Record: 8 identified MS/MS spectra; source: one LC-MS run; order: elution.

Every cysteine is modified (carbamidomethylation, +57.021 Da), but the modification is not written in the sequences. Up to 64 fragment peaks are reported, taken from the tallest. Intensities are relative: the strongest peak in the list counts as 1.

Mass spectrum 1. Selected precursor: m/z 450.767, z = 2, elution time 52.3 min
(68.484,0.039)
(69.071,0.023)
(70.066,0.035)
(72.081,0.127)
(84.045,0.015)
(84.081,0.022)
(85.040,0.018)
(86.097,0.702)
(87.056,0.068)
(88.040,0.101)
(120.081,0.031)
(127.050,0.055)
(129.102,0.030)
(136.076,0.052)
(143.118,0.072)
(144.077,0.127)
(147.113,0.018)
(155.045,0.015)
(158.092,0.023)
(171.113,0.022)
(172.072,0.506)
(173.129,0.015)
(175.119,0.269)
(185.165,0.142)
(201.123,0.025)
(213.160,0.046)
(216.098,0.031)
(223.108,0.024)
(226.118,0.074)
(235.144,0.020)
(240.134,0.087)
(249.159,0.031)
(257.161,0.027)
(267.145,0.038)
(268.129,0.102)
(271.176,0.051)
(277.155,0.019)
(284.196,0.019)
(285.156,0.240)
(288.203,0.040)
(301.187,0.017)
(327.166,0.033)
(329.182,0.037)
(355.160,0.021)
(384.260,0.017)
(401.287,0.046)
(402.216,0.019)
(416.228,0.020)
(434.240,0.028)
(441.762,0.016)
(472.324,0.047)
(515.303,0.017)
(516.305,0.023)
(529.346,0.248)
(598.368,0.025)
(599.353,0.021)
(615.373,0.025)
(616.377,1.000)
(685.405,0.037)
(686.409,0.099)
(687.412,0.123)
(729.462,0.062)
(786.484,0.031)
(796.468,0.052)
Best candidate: NGISGALLR
ID confidence: 0.99
Modifications: none
Organism: Segatella baroniae
Neutral mass: 899.519 Da
Fragment matches: imm(L/I) 86.097, a1 87.056, int GI-CO 143.118, a2 144.077, b2-NH3 155.045, y1-NH3 158.092, int GI 171.113, b2 172.072, int IS-CO 173.129, y1 175.119, int IS 201.123, int SGA 216.098, a3 257.161, b3-H2O 267.145, b3-NH3 268.129, y2-NH3 271.176, b3 285.156, y2 288.203, int ISGA 329.182, b4-NH3 355.160, y3-NH3 384.260, y3 401.287, parent-H2O(2+) 441.762, y4 472.324, y5 529.346, y6-H2O 598.368, y6-NH3 599.353, y6 616.377, y7 729.462, y8 786.484

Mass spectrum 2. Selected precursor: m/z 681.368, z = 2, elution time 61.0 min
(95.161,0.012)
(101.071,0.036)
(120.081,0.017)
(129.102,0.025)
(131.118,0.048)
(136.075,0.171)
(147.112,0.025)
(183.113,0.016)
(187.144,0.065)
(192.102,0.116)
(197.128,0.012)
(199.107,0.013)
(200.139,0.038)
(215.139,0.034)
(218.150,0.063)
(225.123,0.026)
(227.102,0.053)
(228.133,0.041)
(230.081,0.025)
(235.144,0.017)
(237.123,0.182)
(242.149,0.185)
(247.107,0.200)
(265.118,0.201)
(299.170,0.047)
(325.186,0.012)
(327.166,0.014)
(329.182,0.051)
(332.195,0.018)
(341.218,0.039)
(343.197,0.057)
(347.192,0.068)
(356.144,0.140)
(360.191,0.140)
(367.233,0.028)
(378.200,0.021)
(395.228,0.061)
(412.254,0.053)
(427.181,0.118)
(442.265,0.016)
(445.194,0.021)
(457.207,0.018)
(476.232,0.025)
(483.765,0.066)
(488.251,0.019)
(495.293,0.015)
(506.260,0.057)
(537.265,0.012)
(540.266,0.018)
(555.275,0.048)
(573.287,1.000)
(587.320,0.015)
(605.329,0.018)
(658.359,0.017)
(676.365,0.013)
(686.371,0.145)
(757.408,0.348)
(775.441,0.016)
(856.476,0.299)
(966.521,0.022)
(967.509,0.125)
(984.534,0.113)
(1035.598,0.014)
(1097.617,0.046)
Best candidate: YTIQVAIPEEAK
ID confidence: 0.99
Modifications: none
Organism: Segatella baroniae
Neutral mass: 1360.721 Da
Fragment matches: imm(Q) 101.071, y1-H2O 129.102, imm(Y) 136.075, y1 147.112, int TI-CO 187.144, int TI-H2O 197.128, int PE-CO 199.107, y2-H2O 200.139, int TI 215.139, y2 218.150, int PE 227.102, int QV 228.133, a2 237.123, int IQ 242.149, b2-H2O 247.107, b2 265.118, int QVA 299.170, int TIQ-H2O 325.186, y3-H2O 329.182, int IQV 341.218, int TIQ 343.197, y3 347.192, int PEE 356.144, b3-H2O 360.191, b3 378.200, int IQVA 412.254, int PEEA 427.181, int TIQV 442.265, y4 476.232, y9-H2O(2+) 483.765, b4-H2O 488.251, b4 506.260, y5-H2O 555.275, y5 573.287, b5-H2O 587.320, b5 605.329, b6-H2O 658.359, b6 676.365, y6 686.371, y7 757.408, y8 856.476, y9-H2O 966.521, y9-NH3 967.509, y9 984.534, y10 1097.617

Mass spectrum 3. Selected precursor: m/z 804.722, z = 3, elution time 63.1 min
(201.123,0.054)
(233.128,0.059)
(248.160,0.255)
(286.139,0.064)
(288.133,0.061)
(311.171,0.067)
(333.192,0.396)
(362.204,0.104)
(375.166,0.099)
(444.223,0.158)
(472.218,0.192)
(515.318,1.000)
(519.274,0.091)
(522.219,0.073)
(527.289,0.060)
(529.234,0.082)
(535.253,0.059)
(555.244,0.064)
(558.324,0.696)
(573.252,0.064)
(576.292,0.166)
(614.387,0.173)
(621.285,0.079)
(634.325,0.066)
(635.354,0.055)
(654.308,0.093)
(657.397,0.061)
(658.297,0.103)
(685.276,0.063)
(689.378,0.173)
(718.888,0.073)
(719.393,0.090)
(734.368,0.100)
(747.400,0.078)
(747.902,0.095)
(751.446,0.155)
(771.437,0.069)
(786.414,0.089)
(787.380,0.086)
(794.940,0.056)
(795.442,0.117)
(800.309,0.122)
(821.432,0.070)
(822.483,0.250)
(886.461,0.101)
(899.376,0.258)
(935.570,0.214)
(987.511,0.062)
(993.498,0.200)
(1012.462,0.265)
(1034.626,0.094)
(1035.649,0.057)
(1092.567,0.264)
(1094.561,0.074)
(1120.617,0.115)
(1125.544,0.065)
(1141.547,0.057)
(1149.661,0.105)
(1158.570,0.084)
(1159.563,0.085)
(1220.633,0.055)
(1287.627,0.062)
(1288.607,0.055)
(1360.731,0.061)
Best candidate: DYKDYDVLIEGNTDNVPVNTK
ID confidence: 0.99
Modifications: none
Organism: Segatella baroniae
Neutral mass: 2411.144 Da
Fragment matches: y2 248.160, int NVP 311.171, y3 362.204, b4 522.219, y5 558.324, y6 657.397, b5 685.276, y7 771.437, b6 800.309, y8 886.461, b7 899.376, y9 987.511, b8 1012.462, b9 1125.544, y11-NH3 1141.547, y11 1158.570, y11 iso1 1159.563, y12 1287.627
Further peaks fit a co-eluting peptide: LGTGEDVLAHVPGITK/2 at m/z 803.94, with y5 515.318, b6 573.252, y6 614.387, y7 751.446, y8 822.483, y9 935.570, b10 993.498, b11 1092.567, y11 1149.661

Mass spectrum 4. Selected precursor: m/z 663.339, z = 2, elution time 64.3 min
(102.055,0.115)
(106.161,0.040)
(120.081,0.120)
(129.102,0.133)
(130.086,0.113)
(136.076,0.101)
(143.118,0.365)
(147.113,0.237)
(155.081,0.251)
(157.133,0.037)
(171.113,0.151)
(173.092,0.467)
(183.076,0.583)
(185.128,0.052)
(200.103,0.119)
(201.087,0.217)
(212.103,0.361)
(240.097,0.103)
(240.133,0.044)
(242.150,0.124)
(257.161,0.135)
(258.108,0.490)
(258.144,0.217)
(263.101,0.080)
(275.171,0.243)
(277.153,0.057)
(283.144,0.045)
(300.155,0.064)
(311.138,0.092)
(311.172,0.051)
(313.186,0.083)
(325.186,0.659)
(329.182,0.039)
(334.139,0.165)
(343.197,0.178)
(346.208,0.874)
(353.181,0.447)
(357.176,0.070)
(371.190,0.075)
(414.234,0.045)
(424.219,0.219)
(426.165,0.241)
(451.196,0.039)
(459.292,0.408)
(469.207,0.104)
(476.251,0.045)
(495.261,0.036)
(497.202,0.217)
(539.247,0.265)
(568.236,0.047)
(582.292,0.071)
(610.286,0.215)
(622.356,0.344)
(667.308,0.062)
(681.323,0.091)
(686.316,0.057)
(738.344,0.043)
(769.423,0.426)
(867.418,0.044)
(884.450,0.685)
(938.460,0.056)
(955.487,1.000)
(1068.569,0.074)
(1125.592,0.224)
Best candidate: EAGLADFYIAQK
ID confidence: 0.99
Modifications: none
Organism: Segatella baroniae
Neutral mass: 1324.663 Da
Fragment matches: a1 102.055, imm(F) 120.081, y1-H2O 129.102, y1-NH3 130.086, imm(Y) 136.076, int GL-CO 143.118, y1 147.113, int LA-CO 157.133, int GL 171.113, a2 173.092, b2-H2O 183.076, int LA 185.128, int AQ 200.103, b2 201.087, b3-H2O 240.097, int AGL 242.150, y2-H2O 257.161, b3 258.108, y2-NH3 258.144, int DF 263.101, y2 275.171, int YI 277.153, int FY-CO 283.144, int LAD 300.155, int FY 311.138, int IAQ 313.186, y3-NH3 329.182, int ADF 334.139, a4 343.197, y3 346.208, b4-H2O 353.181, int GLAD 357.176, b4 371.190, b5-H2O 424.219, int DFY 426.165, y4 459.292, int YIAQ 476.251, int FYIA 495.261, int ADFY 497.202, b6-H2O 539.247, y5 622.356, b7-H2O 686.316, y6 769.423, y7-NH3 867.418, y7 884.450, y8-NH3 938.460, y8 955.487, y9 1068.569, y10 1125.592

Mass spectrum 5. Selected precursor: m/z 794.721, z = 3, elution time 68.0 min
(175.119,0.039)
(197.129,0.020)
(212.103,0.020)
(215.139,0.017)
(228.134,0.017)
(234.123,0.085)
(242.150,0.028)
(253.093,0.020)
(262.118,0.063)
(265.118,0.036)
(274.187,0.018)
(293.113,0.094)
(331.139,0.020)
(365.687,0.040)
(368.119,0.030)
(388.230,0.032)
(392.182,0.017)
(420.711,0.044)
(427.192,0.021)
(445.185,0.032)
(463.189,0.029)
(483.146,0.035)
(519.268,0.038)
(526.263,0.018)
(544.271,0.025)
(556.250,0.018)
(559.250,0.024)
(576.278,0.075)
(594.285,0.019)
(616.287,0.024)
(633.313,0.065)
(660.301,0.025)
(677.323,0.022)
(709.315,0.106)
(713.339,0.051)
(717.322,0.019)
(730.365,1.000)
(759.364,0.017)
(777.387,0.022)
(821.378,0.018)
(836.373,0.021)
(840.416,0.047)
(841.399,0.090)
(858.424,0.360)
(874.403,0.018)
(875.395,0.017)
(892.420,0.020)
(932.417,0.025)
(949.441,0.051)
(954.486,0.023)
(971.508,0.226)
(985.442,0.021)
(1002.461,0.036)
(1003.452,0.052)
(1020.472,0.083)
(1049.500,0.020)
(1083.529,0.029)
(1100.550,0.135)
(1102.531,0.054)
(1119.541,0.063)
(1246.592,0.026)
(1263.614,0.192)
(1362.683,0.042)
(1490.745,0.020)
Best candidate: NFSNITGSAGAVYEIQPNMNVR
ID confidence: 0.99
Modifications: none
Organism: Segatella baroniae
Neutral mass: 2381.141 Da
Fragment matches: y1 175.119, int IT-H2O 197.129, int PN 212.103, int IT 215.139, int NI 228.134, a2 234.123, int IQ 242.150, b2 262.118, int YE-CO 265.118, y2 274.187, int YE 293.113, b3-H2O 331.139, y6(2+) 365.687, y3 388.230, int VYE 392.182, b4-H2O 445.185, b4 463.189, y4 519.268, b5-NH3 559.250, b5 576.278, y5-NH3 616.287, y5 633.313, b6-NH3 660.301, b6 677.323, y6-NH3 713.339, b7-NH3 717.322, y6 730.365, b8 821.378, y7-NH3 841.399, y7 858.424, b9-H2O 874.403, b9-NH3 875.395, b9 892.420, b10-NH3 932.417, b10 949.441, y8-NH3 954.486, y8 971.508, b11-H2O 1002.461, b11-NH3 1003.452, b11 1020.472, y9-NH3 1083.529, y9 1100.550, b12 1119.541, y10-NH3 1246.592, y10 1263.614, y11 1362.683, y13 1490.745

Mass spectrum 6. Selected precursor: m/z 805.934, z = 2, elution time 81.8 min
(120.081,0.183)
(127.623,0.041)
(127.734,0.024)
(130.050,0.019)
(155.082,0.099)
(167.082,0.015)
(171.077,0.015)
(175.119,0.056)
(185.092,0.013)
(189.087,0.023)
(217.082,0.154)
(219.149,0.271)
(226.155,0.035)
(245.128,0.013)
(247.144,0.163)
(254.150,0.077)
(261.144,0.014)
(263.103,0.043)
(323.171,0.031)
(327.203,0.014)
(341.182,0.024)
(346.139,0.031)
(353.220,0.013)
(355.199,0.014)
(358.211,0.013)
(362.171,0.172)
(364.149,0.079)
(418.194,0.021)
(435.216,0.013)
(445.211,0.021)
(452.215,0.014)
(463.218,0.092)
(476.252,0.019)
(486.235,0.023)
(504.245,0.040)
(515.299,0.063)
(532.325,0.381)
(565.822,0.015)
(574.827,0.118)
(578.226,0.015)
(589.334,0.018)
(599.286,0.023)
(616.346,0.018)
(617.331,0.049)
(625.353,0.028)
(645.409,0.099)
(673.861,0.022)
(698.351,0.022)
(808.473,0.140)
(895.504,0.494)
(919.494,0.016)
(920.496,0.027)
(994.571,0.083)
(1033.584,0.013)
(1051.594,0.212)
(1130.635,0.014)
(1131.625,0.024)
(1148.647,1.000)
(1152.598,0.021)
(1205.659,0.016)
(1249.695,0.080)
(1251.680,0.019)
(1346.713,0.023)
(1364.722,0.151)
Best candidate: VFDTPGVSYIPFIR
ID confidence: 0.99
Modifications: none
Organism: Segatella baroniae
Neutral mass: 1609.853 Da
Fragment matches: imm(F) 120.081, int PG 155.082, y1 175.119, int DT-CO 189.087, int DT 217.082, a2 219.149, int PF 245.128, b2 247.144, int PGV 254.150, int FD 263.103, int PGVS 341.182, int FDT-H2O 346.139, int TPGV 355.199, int IPF 358.211, b3 362.171, int FDT 364.149, b4-H2O 445.211, b4 463.218, int PGVSY 504.245, y4-NH3 515.299, y4 532.325, y10-H2O(2+) 565.822, y10(2+) 574.827, b6-H2O 599.286, y11-H2O(2+) 616.346, int PGVSYI 617.331, y11(2+) 625.353, y5 645.409, y12-H2O(2+) 673.861, b7-H2O 698.351, y6 808.473, y7 895.504, y8 994.571, y9-H2O 1033.584, y9 1051.594, y10-H2O 1130.635, y10-NH3 1131.625, y10 1148.647, y11 1249.695, y12-H2O 1346.713, y12 1364.722

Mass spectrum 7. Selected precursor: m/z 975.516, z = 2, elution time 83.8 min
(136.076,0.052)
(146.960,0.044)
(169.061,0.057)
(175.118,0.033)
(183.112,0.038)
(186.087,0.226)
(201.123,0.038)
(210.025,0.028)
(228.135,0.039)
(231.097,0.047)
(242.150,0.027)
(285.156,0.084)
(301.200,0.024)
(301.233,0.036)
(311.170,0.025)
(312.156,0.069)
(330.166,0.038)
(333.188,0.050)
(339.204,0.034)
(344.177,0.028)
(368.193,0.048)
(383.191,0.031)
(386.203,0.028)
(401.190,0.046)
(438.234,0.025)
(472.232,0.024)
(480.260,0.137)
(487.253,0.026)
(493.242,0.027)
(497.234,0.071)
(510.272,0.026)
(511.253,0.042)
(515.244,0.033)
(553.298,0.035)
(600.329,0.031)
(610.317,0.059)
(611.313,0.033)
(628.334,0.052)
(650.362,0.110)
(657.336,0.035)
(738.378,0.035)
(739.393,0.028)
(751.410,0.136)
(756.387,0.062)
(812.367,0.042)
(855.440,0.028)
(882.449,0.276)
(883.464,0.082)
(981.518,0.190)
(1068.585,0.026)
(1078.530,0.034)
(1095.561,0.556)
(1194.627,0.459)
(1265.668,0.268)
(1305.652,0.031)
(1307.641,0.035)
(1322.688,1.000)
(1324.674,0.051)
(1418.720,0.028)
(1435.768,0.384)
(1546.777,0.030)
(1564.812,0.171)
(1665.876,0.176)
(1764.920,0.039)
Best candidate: GQVTELGAVNVMTGIFTGR
ID confidence: 0.90
Modifications: none
Organism: Segatella baroniae
Neutral mass: 1949.017 Da
Fragment matches: b2-NH3 169.061, y1 175.118, int VT-H2O 183.112, b2 186.087, int VT 201.123, int QV 228.135, int TE 231.097, int LGA 242.150, b3 285.156, int VTE-H2O 312.156, int VTE 330.166, y3 333.188, b4-H2O 368.193, b4 386.203, y4 480.260, a5 487.253, b5-H2O 497.234, b5 515.244, b6-H2O 610.317, b6 628.334, y6 650.362, b8-H2O 738.378, y7 751.410, b8 756.387, y8 882.449, y9 981.518, y10-NH3 1078.530, y10 1095.561, y11 1194.627, y12 1265.668, y13-NH3 1305.652, y13 1322.688, y14 1435.768, y15 1564.812, y16 1665.876, y17 1764.920

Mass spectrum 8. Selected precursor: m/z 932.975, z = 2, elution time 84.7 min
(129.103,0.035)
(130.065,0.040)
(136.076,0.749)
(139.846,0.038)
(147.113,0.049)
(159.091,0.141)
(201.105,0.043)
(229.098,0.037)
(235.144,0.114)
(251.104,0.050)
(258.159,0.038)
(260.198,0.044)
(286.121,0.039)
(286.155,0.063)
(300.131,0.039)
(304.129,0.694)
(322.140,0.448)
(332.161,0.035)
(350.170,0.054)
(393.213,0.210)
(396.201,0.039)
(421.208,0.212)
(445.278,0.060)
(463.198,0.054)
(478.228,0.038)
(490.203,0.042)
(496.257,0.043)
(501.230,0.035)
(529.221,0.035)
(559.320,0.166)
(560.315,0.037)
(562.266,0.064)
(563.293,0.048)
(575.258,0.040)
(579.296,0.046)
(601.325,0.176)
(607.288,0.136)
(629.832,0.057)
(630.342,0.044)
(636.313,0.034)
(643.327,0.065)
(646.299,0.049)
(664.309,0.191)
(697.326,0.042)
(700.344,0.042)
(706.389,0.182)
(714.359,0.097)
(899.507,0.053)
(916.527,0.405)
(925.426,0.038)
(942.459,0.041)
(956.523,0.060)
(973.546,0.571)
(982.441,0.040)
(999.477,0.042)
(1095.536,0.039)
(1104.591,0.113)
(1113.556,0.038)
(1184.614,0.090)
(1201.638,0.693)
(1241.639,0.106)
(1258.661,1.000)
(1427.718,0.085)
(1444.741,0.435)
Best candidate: ASYVWGPMGPLFNNALK
ID confidence: 0.99
Modifications: none
Organism: Segatella baroniae
Neutral mass: 1863.935 Da
Fragment matches: y1-H2O 129.103, imm(Y) 136.076, y1 147.113, imm(W) 159.091, int SY 251.104, int VW-CO 258.159, y2 260.198, int GPM 286.121, int VW 286.155, int NNA 300.131, b3-H2O 304.129, b3 322.140, int SYV-H2O 332.161, int SYV 350.170, a4 393.213, b4 421.208, y4 445.278, int PMGPL 496.257, y5 559.320, a5 579.296, y11(2+) 601.325, b5 607.288, y12(2+) 629.832, a6 636.313, int PMGPLF 643.327, b6-H2O 646.299, b6 664.309, y6 706.389, y13-NH3(2+) 714.359, y8-NH3 899.507, y8 916.527, y9-NH3 956.523, y9 973.546, y10 1104.591, y11-NH3 1184.614, y11 1201.638, y12-NH3 1241.639, y12 1258.661, y13-NH3 1427.718, y13 1444.741

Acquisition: Species of origin: Segatella baroniae B14. The sample: strain: B14; material: cells; medium: M2-B. Proteins were cut into peptides with trypsin. Instrument used: Q Exactive HF. Fragmentation used: HCD.